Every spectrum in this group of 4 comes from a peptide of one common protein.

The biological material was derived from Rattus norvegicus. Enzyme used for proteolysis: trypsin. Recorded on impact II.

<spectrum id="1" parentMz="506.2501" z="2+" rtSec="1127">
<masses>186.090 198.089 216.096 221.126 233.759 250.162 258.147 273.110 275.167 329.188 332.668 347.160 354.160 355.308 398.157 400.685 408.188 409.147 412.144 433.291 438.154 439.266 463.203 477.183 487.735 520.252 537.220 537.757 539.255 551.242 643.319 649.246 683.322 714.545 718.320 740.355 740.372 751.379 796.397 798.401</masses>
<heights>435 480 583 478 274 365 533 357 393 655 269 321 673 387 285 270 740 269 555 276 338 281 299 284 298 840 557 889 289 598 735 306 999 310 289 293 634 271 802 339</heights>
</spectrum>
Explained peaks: {"275.167": "y2 +QK", "520.252": "y4 +MN", "683.322": "y5 +Y", "796.397": "y6 +L", "216.096": "b2 +SQ", "329.188": "b3 +L", "258.147": "y2-NH3", "198.089": "b2-H2O"}
Sequence: SQLYMNQK (0.95)

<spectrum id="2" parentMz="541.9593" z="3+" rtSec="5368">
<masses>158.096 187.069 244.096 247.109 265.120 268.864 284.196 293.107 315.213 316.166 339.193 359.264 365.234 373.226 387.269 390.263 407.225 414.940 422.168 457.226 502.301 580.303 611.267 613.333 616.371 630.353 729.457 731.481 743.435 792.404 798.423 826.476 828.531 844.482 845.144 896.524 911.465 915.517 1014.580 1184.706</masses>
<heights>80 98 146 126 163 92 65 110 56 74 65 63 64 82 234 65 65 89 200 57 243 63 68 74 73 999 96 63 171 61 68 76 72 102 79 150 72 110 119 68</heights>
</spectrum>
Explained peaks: {"387.269": "y3 +VIR", "502.301": "y4 +D", "630.353": "y5 +Q", "743.435": "y6 +L", "844.482": "y7 +T", "915.517": "y8 +A", "1184.706": "y11 +VVA", "293.107": "b2 +EY", "613.333": "y5-NH3", "826.476": "y7-H2O", "422.168": "b3-H2O", "265.120": "a2"}
Sequence: EYFVVAATLQDVIR (0.99)

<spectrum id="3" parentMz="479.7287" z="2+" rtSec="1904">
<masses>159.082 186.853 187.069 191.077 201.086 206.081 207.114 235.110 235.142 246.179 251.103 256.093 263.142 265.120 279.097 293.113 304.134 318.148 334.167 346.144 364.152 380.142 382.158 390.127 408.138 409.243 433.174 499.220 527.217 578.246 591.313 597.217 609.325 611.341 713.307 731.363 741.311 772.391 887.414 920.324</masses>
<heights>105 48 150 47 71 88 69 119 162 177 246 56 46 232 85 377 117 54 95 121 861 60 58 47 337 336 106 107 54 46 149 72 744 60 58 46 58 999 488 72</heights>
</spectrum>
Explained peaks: {"246.179": "y2 +VK", "409.243": "y3 +Y", "609.325": "y5 +EA", "772.391": "y6 +Y", "887.414": "y7 +D", "187.069": "b2 +AD", "591.313": "y5-H2O", "201.086": "int. EA", "207.114": "int. AY-CO", "235.110": "int. AY", "251.103": "int. DY-CO", "265.120": "int. YE-CO", "279.097": "int. DY", "293.113": "int. YE", "364.152": "int. YEA", "390.127": "int. DYE-H2O", "408.138": "int. DYE"}
Sequence: ADYEAYVK (0.99)

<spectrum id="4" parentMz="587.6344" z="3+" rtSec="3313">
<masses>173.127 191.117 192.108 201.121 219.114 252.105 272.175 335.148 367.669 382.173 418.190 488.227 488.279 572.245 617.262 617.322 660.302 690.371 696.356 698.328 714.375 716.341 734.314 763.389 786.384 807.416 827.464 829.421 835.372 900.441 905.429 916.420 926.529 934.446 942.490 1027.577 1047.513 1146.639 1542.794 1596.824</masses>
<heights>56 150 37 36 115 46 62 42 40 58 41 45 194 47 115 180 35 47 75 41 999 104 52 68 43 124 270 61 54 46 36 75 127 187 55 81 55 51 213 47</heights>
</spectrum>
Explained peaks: {"488.279": "y4", "617.322": "y5 +E", "714.375": "y6 +P", "827.464": "y7 +L", "926.529": "y8 +V", "1027.577": "y9 +T", "690.371": "y12++ +TNH", "1542.794": "y13 +Y", "807.416": "y14++ +A", "219.114": "b2 +FA", "382.173": "b3 +Y", "734.314": "b6 +TNH", "367.669": "b6++", "835.372": "b7 +T", "418.190": "b7++", "934.446": "b8 +V", "1047.513": "b9 +L", "696.356": "y6-H2O", "1146.639": "y10-H2O", "763.389": "y13-NH3++", "1596.824": "y14-NH3", "916.420": "b8-H2O", "191.117": "a2"}
Sequence: FAYTNHTVLPEALER (0.99)

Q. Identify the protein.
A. Glycogen phosphorylase, liver form (Pygl, P09811).

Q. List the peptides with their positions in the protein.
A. EYFVVAATLQDVIR (297-310), FAYTNHTVLPEALER (373-387), ADYEAYVK (776-783), SQLYMNQK (789-796).

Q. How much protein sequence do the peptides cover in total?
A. 45 of 850 residues, which is 5%.